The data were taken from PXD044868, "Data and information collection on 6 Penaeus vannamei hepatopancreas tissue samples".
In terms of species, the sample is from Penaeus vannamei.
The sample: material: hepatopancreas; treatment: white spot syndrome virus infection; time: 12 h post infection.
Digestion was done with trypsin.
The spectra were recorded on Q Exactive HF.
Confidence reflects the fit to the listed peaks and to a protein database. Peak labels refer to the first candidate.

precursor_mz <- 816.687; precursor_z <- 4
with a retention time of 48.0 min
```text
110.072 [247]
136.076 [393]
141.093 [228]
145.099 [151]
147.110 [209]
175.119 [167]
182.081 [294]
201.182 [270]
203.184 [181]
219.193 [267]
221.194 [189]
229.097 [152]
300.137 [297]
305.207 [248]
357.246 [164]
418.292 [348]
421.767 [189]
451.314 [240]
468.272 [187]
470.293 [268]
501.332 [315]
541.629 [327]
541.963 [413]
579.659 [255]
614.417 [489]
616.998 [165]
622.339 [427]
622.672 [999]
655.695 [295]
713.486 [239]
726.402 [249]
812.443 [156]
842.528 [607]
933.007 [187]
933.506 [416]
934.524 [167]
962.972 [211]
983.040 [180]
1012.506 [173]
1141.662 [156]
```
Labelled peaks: {"y_1": 175.119, "y_10++": 726.402, "y_14++": 962.972, "y_15++": 1012.506, "b_2": 501.332, "b_3": 614.417, "b_4": 713.486, "b_5": 842.528, "b_8": 1141.662, "int(PMA)": 300.137}
Call: (itraq8)-PVIVEPMAVVDDNEGMSEINVNK(itraq8)R
Confidence in the match: 90%
Other contenders: n/a
Modifications: an iTRAQ 8-plex tag on the N-terminus and an iTRAQ 8-plex tag on K23; Elemental formula: C126[13C]14H235N37[15N]2O45S2; Calculated mass: 3262.7151 Da; Share of listed intensity explained: 26%; Source protein: Hrp65 protein (C7M84_020310, A0A423SCI3); Position in protein: 183-206; Order taken from the database: P1-V2, P6-A8, D11-E14, G15-K23